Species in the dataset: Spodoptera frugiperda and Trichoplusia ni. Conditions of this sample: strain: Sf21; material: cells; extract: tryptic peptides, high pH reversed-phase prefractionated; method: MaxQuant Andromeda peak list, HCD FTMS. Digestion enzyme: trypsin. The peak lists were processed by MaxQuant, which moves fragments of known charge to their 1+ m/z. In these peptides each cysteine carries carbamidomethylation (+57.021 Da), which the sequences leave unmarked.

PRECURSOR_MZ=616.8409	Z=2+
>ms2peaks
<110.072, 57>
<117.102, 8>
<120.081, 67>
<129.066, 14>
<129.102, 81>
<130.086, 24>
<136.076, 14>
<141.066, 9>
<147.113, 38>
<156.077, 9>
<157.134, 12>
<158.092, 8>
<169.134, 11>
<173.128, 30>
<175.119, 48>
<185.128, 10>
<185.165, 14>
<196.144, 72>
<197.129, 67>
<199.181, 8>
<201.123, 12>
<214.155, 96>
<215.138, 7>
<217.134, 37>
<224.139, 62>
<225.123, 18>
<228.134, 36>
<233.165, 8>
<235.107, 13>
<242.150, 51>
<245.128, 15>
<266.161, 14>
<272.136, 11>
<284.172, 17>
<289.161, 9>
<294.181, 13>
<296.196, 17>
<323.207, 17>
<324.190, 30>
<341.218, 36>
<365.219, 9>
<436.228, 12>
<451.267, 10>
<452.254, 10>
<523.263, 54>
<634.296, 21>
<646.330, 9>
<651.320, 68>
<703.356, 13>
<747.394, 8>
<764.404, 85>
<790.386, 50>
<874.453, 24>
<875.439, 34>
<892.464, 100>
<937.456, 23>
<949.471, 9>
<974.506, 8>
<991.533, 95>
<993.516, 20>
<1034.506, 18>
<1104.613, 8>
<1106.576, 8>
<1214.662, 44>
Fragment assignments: y1+ +R 175.119 | y2+ +N 289.161 | y3+ +F 436.228 | y4+ +S 523.263 | y5+ +Q 651.320 | y6+ +L 764.404 | y7+ +Q 892.464 | y8+ +V 991.533 | y9+ +L 1104.613 | b2+ +QL 242.150 | b3+ +V 341.218 | y1-NH3+ 158.092 | y2-NH3+ 272.136 | y5-NH3+ 634.296 | y7-H2O+ 874.453 | y7-NH3+ 875.439 | y8-NH3+ 974.506 | b2-H2O+ 224.139 | b2-NH3+ 225.123 | b3-H2O+ 323.207 | b3-NH3+ 324.190 | b4-H2O+ 451.267 | b4-NH3+ 452.254 | a2+ 214.155 | int VQ 228.134 | int SF 235.107 | Imm-F 120.081
What it could be:
* QLVQLQSFNR: 0.99
Calculated monoisotopic mass: 1231.6673 Da
Error: -0.1 ppm
Bond coverage: 9 of 9
Precursor neutral mass: 1231.667 Da